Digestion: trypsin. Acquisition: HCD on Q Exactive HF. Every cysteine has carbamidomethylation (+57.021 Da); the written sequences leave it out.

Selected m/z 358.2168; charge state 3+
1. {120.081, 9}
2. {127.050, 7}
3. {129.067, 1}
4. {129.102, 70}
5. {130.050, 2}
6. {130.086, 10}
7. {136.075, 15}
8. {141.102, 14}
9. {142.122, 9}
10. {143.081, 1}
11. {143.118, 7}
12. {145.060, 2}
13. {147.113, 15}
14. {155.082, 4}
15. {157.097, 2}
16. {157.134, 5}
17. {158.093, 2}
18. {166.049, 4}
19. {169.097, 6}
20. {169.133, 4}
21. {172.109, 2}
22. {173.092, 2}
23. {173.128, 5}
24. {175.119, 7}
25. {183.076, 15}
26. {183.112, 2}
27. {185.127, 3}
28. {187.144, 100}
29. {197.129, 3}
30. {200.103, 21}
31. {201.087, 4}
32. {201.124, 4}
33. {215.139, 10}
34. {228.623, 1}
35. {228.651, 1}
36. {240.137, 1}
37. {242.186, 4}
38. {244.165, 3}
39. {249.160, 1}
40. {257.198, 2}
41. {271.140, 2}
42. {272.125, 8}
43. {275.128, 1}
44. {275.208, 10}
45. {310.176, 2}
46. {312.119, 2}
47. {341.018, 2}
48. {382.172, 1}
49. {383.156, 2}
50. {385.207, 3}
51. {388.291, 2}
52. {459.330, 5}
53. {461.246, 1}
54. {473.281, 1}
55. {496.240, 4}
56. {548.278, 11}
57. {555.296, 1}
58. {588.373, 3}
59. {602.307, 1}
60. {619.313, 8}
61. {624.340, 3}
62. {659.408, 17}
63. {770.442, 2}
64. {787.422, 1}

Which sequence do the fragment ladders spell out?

The precursor has m/z 358.2168 and charge 3+, which gives a neutral mass of 1071.629 Da.

y series read C-terminus first; origin at water plus a proton (19.018):
y1 147.113: +128.095 = K
y2 275.208: +128.095 = K
y3 388.291: +113.083 = L/I
y4 459.330: +71.039 = A
y5 588.373: +129.043 = E
y6 659.408: +71.035 = A
The whole peptide (MH+) lies 413.23 above the last y ion, matching a gap (residues unknown)

Putting the steps together: [413.23 Da]AEALKK. This is not a full sequence. Mass does not tell L from I, so L stands for either.

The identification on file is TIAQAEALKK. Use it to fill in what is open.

413.23: TIAQ, 413.227 by calculation
Whole peptide: calculated 1071.629 Da, measured 1071.629.

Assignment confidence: 99%
What each peak is:
- 147.11: y1
- 275.21: y2
- 388.29: y3
- 459.33: y4
- 588.37: y5
- 659.41: y6
- 215.14: b2
- 129.10: y1-H2O
- 130.09: y1-NH3
- 257.20: y2-H2O
- 770.44: y7-NH3
- 197.13: b2-H2O
- 187.14: a2
- 271.14: internal-AQA
- 272.13: internal-AEA
- 385.21: internal-AEAL